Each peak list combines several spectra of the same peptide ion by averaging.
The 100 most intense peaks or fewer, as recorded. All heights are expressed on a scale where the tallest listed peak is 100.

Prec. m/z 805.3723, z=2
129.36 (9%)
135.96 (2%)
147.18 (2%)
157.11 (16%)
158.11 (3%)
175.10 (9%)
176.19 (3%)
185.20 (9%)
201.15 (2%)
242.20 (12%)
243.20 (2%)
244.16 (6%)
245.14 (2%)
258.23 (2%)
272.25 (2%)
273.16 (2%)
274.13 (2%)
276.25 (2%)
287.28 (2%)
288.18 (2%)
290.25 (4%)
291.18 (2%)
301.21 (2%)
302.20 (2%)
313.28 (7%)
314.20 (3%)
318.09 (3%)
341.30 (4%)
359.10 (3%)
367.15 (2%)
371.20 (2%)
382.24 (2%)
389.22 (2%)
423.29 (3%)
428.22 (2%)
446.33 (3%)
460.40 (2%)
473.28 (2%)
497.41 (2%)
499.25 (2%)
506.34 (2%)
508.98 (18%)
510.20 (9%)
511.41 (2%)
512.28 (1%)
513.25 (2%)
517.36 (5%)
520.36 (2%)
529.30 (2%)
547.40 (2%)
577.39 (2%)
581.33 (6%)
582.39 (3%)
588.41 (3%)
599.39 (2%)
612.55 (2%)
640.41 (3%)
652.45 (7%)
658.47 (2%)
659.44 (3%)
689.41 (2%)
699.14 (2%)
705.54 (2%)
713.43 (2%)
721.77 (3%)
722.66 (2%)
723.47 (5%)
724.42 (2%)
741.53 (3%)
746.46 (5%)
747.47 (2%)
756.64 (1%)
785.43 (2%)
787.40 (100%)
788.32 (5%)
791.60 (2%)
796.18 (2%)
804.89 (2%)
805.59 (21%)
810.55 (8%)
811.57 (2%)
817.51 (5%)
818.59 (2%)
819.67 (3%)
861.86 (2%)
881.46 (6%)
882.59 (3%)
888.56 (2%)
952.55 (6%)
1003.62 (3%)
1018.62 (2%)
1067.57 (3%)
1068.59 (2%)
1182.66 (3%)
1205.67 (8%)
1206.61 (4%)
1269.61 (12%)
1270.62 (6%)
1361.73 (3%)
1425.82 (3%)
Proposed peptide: AIGVSDDAASAAASM[Oxidation]EK (99%)
PTMs: oxidation on M15 | Chemical formula: C64H108N18O28S | Bond coverage: 14 of 16
Labelled peaks: 147.18 is y1 | 157.11 is a2 | 185.20 is b2 | 242.20 is b3 | 258.23 is y2-H2O | 276.25 is y2 | 313.28 is a4 | 341.30 is b4 | 423.29 is y3 | 428.22 is b5 | 581.33 is y5 | 582.39 is y5 isotope | 640.41 is b7-H2O | 652.45 is y6 | 713.43 is y15^2 | 723.47 is y7 | 724.42 is y7 isotope | 810.55 is y8 | 811.57 is y8 isotope | 881.46 is y9 | 882.59 is y9 isotope | 952.55 is y10 | 1067.57 is y11 | 1068.59 is y11 isotope | 1182.66 is y12 | 1269.61 is y13 | 1270.62 is y13 isotope | 1425.82 is y15

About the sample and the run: Origin (species): Zea mays. Acquired with HCD fragmentation. Fragments were measured at unit resolution, so match them within 0.5 m/z.